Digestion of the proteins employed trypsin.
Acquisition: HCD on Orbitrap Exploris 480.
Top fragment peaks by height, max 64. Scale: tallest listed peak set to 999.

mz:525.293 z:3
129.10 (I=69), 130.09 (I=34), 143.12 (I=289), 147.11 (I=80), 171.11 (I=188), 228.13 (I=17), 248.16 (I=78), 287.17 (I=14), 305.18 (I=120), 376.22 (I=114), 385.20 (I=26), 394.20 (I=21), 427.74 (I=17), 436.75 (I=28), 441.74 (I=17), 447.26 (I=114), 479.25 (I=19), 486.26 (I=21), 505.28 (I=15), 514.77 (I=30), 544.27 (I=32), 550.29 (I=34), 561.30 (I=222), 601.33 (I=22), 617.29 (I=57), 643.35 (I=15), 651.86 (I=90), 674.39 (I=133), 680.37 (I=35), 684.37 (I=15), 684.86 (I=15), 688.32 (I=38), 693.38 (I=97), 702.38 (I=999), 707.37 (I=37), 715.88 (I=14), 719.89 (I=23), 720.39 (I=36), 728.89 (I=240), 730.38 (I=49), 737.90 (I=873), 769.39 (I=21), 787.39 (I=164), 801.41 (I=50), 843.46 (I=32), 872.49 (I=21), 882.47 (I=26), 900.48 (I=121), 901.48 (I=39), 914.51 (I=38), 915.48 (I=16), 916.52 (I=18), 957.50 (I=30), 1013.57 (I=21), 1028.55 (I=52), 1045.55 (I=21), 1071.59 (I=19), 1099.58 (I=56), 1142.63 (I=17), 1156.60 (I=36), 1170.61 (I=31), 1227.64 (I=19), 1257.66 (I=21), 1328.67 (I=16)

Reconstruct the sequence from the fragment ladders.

From precursor m/z 525.293 and charge 3+, the neutral mass comes to 1572.857 Da.

y-ion series, C-terminus onward, starting at 19.018 (water plus a proton):
y1 147.11: +128.09 = K
y2 248.16: +101.05 = T
y3 305.18: +57.02 = G
y4 376.22: +71.04 = A
y5 447.26: +71.04 = A
y6 561.30: +114.04 = N
y7 674.39: +113.09 = L/I
y9 916.52: +242.13 = a mass that would fit E + L/I, or K + N
y10 1045.55: +129.03 = E
Step from the last y ion to MH+: 528.31 = a gap (residues unknown)

Here is the b series, read from the N-terminus and starting from a proton (1.007):
b2 171.11: +170.10 = a mass that would fit A + V, or G + L/I
b ion 787.39: +616.28 = a gap (residues unknown)
b ion 900.48: +113.09 = L/I
b ion 1013.57: +113.09 = L/I

Between the cleavages of b 171.11 and y 1045.55, by the precursor mass: 358.21 = a gap (residues unknown)
Between the cleavages of b 787.39 and y 916.52, by the precursor mass: 129.04 = E

Result: [170.10 Da][358.21 Da]EELLNAAGTK, incomplete where a mass is shown. Any L could be I.

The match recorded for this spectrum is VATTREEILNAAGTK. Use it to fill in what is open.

The gap of 170.10 is VA, calculated 170.106.
The gap of 358.21 is TTR, calculated 358.196.
Total: 1572.847 Da calculated, 1572.857 Da from the precursor.

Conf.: 99%
What each peak is: y1 147.11; y2 248.16; y3 305.18; y4 376.22; y5 447.26; y6 561.30; y7 674.39; y9 916.52; y10 1045.55; y11^2+ 601.33; y12^2+ 651.86; y13^2+ 702.38; y14^2+ 737.90; b2 171.11; b7 787.39; b7^2+ 394.20; b8 900.48; b9 1013.57; y1-H2O 129.10; y1-NH3 130.09; y3-H2O 287.17; y6-NH3 544.27; y10-NH3^2+ 514.77; y12-NH3^2+ 643.35; y13-H2O^2+ 693.38; y14-H2O^2+ 728.89; b7-H2O 769.39; b7-H2O^2+ 385.20; b8-H2O 882.47; b8-H2O^2+ 441.74; a2 143.12; a8 872.49; internal-LN 228.13